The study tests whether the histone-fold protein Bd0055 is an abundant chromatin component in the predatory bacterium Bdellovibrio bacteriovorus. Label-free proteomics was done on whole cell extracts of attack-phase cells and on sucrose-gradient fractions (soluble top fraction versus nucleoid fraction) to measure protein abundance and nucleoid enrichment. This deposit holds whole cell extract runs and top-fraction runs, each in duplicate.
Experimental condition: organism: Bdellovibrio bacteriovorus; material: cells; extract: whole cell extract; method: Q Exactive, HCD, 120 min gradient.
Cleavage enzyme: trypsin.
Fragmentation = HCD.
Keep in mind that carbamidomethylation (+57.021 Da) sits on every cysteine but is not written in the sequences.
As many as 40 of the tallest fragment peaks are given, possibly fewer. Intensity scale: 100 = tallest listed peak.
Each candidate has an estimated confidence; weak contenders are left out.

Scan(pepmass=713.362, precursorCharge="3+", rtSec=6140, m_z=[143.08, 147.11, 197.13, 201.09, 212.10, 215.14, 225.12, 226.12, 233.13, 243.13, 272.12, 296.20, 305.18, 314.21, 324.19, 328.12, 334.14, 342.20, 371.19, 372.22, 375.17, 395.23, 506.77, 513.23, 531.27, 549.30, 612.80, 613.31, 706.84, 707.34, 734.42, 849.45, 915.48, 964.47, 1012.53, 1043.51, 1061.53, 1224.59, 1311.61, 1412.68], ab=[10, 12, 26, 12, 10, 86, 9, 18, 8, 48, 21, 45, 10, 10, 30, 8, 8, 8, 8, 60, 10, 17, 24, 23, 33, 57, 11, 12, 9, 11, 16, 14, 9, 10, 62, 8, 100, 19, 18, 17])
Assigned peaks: y1 +K (147.11), y3 +TG (305.18), y5 +PF (549.30), y7 +GK (734.42), y8 +D (849.45), y9 +D (964.47), y10 +P (1061.53), y10^2 (531.27), y11 +Y (1224.59), y11^2 (612.80), y12 +S (1311.61), y13 +T (1412.68), y13^2 (706.84), b2 +EL (243.13), b3 +V (342.20), y10-H2O (1043.51), b2-H2O (225.12), b3-H2O (324.19), b4-H2O (395.23), a2 (215.14), a3 (314.21), int AA (143.08), int AE (201.09), int AAE (272.12), int PDD (328.12), int VAAE (371.19), int PDDGK (513.23), y13^2 13C (707.34)
Peptide matches: {"ELVAAEITSYPDDGKPFTGK": "99%"}
Mods: none; Elemental formula: C96H148N22O33; Share of listed intensity explained: 69%; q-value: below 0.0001; Protein's organism: Bdellovibrio bacteriovorus; Observed mass: 2137.064 Da; Order taken from the database: E1-L2, A4-I7, G14-K15, P16-F17, T18-G19